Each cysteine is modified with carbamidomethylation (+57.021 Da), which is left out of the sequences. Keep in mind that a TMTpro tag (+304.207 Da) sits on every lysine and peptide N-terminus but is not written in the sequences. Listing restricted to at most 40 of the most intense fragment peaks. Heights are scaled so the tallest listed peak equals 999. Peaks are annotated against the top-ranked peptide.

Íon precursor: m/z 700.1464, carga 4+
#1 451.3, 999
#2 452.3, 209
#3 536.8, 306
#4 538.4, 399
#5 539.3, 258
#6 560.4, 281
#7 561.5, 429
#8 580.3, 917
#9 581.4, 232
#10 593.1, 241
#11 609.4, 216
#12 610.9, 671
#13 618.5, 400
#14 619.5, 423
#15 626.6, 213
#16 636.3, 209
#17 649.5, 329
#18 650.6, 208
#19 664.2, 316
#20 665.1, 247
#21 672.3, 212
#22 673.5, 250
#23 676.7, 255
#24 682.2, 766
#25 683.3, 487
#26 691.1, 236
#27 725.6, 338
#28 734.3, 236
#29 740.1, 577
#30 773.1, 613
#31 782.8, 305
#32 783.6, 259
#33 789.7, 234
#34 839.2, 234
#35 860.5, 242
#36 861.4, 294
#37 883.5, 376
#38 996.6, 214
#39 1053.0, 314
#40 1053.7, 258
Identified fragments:
mz,ion
451.3,y1 +K
580.3,y2 +E
618.5,y7++
789.7,y10++ +QTL
839.2,y11++ +V
610.9,b9++
996.6,b15++
1053.0,b16++ +I
773.1,b12-H2O++
725.6,y9++ or b11++
452.3,y1 isotope
581.4,y2 isotope
Candidate peptides:
1. AGYSDPILVQTLWQDIIEK: good
Modifications: only the fixed ones
Calculated mass: 2796.5559 Da
Precursor error: +0.2 ppm
Matched intensity: 38%
Backbone bonds with an ion: 7 of 18
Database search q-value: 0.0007
Precursor neutral mass: 2796.556 Da

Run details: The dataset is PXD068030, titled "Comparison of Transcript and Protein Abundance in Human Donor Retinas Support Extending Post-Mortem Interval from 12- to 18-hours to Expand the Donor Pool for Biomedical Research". This one is from Homo sapiens. Recorded for this sample: material: retina (macular punch inferior to fovea); mixed in multiplex: post-mortem interval 12 h and 18 h, 7 donors; fraction: high pH fraction 31% acetonitrile. Enzyme: trypsin. Peptides were fragmented with CID and the spectra were recorded on Orbitrap Eclipse. Fragment tolerance: 0.5 m/z.